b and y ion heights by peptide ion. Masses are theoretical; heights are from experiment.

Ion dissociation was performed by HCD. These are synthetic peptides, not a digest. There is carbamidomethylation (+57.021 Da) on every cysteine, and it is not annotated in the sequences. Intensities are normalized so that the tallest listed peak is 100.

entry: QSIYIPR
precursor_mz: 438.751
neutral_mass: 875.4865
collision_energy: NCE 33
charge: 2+
175.119 <36> y1 | 216.098 <6> b2 | 272.172 <69> y2 | 385.256 <38> y3 |
548.319 <100> y4 | 661.403 <46> y5 | 748.435 <23> y6

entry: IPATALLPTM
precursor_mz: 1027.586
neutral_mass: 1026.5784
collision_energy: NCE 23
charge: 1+
348.159 <5> y3 | 454.266 <9> b5 | 461.243 <5> y4 | 567.350 <48> b6 |
680.434 <100> b7 | 746.412 <1> y7 | 777.487 <2> b8 | 878.535 <3> b9

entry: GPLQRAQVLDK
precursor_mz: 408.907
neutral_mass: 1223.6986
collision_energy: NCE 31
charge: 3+
147.113 <40> y1 | 155.081 <33> b2 | 262.140 <35> y2 | 268.166 <5> b3 |
276.666 <2> b5 2+ | 375.224 <14> y3 | 415.248 <11> y7 2+ | 474.292 <6> y4 |
479.277 <52> y8 2+ | 482.290 <1> b9 2+ | 535.819 <100> y9 2+ | 584.346 <5> y10 2+ |
673.388 <2> y6 | 751.421 <2> b7

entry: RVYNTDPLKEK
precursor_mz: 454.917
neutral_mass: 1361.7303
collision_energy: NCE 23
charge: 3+
147.113 <5> y1 | 256.177 <7> b2 | 267.145 <3> b4 2+ | 276.155 <2> y2 |
307.697 <88> y5 2+ | 317.669 <8> b5 2+ | 365.211 <6> y6 2+ | 375.182 <4> b6 2+ |
404.250 <7> y3 | 415.735 <5> y7 2+ | 419.240 <18> b3 | 423.709 <2> b7 2+ |
517.334 <8> y4 | 533.283 <36> b4 | 608.820 <9> b10 2+ | 614.387 <100> y5 |
634.331 <20> b5 | 729.414 <11> y6 | 749.358 <47> b6 | 830.462 <2> y7 |
959.495 <3> b8

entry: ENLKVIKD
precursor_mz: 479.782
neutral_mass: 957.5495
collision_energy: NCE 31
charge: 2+
134.045 <26> y1 | 244.093 <50> b2 | 262.140 <100> y2 | 357.177 <14> b3 |
375.224 <28> y3 | 413.263 <23> b7 2+ | 415.261 <25> y7 2+ | 474.292 <26> y4 |
584.340 <35> b5 | 602.387 <38> y5 | 697.424 <23> b6 | 715.471 <34> y6